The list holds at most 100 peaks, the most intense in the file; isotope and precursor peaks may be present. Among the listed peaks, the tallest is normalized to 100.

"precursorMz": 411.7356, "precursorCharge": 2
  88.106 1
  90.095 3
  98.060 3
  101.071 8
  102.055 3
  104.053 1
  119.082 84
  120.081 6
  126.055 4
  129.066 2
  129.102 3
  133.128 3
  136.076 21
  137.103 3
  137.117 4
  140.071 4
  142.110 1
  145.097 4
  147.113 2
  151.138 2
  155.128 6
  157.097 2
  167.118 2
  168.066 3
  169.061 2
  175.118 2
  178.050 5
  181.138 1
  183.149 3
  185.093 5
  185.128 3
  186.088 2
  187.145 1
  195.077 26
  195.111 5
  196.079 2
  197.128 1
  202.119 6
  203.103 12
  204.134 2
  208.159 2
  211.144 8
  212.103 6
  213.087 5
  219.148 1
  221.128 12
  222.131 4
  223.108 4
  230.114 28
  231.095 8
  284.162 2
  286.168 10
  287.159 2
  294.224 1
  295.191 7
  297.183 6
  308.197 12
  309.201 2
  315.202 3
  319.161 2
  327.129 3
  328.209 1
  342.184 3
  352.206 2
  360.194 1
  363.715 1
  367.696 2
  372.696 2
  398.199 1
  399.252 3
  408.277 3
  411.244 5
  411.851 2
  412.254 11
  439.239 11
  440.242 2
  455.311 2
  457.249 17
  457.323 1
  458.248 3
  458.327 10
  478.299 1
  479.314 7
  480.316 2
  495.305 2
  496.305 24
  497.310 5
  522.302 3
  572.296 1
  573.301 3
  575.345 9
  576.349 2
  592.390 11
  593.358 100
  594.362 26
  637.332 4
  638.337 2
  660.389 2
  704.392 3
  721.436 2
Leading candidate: TQPPLMK(+8) 99%
PTMs: a heavy SILAC label on K7
Calculated monoisotopic mass: 821.4561 Da
Precursor error: +0.7 ppm
Share of listed intensity explained: 40%
Bonds covered: 5 of 6
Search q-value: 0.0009
Neutral mass: 821.457 Da
Peak assignments: 593.36 y5 | 230.11 b2 | 594.36 y5 isotope | 496.31 y4 | 308.20 internal-PPL | 439.24 internal-PPLM | 286.17 y2 | 101.07 immonium Q | 212.10 b2-H2O | 202.12 a2 | 155.13 y1 | 297.18 y5²⁺ | 213.09 b2-NH3 | 497.31 y4 isotope | 137.12 y1-H2O | 704.39 y6-NH3 | 399.25 y3 | 342.18 internal-PLM | 309.20 internal-PPL isotope | 440.24 internal-PPLM isotope | 104.05 immonium M

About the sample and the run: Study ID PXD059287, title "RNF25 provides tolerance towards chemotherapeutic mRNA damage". Sample source (organism): Homo sapiens. Sample details: strain: HAP1; material: cells; dose: 5 µM; time: 4 hours; extract: diGly (ubiquitin remnant) peptide enrichment. The enzyme used for digestion was trypsin. Recorded with HCD fragmentation (instrument: Q Exactive Plus).